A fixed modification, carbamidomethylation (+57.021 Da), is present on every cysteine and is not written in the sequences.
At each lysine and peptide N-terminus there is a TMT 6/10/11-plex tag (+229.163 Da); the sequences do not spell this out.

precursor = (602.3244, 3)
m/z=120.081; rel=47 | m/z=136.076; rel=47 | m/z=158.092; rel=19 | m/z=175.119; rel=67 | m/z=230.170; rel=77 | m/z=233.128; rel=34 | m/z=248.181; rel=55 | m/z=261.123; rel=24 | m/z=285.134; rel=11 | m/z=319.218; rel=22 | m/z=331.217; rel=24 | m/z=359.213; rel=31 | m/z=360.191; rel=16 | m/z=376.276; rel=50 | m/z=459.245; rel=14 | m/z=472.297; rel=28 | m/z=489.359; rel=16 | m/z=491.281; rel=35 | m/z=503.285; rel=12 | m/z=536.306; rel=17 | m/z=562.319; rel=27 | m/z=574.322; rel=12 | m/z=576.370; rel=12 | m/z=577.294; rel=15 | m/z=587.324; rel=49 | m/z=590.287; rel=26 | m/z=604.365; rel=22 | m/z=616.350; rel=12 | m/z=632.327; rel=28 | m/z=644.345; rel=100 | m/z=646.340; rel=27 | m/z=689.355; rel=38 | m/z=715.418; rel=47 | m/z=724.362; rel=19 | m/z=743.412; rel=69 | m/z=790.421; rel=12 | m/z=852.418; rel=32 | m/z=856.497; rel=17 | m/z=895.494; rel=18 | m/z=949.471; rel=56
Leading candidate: EIN[Deamidated]GVLPYVMFHR [secure]
Modifications: deamidation on N3 | Calculated mass: 1803.9545 Da | Mass error: -1.7 ppm | Order not fixed by the main ion series: F11-H12
Fragment assignments:
175.119  y1
459.245  y3
590.287  y4
689.355  y5
852.418  y6
949.471  y7
359.213  b1
472.297  b2
587.324  b3
644.345  b4
743.412  b5
856.497  b6
158.092  y1-NH3
331.217  a1
616.350  a4
715.418  a5
233.128  internal-PY-CO
261.123  internal-PY
285.134  internal-FH
360.191  internal-PYV
120.081  imm(F)
136.076  imm(Y)
230.170  whole tag

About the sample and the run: Recorded for this sample: organism: Eulimnogammarus cyaneus; material: whole body; mixed conditions: heat shock (24.6 °C, 24 h), control 6 °C before and after exposition, pooled reference. Enzyme used for proteolysis: trypsin. Measured on Q Exactive. Charge deconvolution was applied to those fragments whose charge was readable.